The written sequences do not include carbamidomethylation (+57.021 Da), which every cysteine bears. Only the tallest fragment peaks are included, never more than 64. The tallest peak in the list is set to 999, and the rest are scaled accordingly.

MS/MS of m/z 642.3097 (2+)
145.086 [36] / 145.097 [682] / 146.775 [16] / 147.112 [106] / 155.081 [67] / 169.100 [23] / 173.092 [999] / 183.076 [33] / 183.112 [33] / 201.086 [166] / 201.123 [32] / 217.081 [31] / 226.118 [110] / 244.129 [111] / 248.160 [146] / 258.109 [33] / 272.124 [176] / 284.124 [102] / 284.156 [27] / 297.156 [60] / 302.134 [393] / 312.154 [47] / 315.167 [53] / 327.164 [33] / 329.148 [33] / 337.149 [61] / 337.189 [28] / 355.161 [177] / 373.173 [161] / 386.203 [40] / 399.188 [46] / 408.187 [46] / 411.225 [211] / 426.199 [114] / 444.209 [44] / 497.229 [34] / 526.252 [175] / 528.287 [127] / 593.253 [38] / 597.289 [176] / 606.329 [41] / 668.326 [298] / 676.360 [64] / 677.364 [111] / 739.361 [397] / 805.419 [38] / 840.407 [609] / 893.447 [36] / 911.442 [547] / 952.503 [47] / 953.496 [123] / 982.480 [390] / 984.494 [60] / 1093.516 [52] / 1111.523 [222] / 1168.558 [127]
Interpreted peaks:
147.11  y1
248.16  y2
411.23  y3
526.25  y4
597.29  y5
668.33  y6
739.36  y7
840.41  y8
911.44  y9
982.48  y10
1111.52  y11
173.09  b2
302.13  b3
373.17  b4
444.21  b5
893.45  y9-H2O
1093.52  y11-H2O
155.08  b2-H2O
284.12  b3-H2O
355.16  b4-H2O
426.20  b5-H2O
145.10  a2
183.08  int(AE-H2O)
201.09  int(AE)
226.12  int(AAT-H2O)
244.13  int(AAT)
258.11  int(AAD)
272.12  int(AEA)
315.17  int(AATA)
329.15  int(AAAD)
Sequence: TAEAATAAADYTK (very strong)
Calculated mass: 1282.6041 Da
Mass error: +0.6 ppm
Bonds covered: 11 of 12
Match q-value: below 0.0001
Species: Bdellovibrio bacteriovorus
Measured neutral mass: 1282.605 Da
Residues whose order the peaks leave open: T1-A2

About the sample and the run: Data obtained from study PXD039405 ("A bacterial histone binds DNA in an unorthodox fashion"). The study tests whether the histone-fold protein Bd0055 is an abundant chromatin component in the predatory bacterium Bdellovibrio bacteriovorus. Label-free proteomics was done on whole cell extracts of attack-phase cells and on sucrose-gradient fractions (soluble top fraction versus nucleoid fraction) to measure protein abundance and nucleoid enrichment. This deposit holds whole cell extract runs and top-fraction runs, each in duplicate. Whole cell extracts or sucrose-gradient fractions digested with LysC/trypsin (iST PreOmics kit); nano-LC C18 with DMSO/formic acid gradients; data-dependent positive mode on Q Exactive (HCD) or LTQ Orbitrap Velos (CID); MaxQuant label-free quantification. Conditions of this sample: organism: Bdellovibrio bacteriovorus; material: cells; extract: whole cell extract; method: Q Exactive, HCD, 120 min gradient. Cleaved with trypsin. Note that fragmentation was by HCD.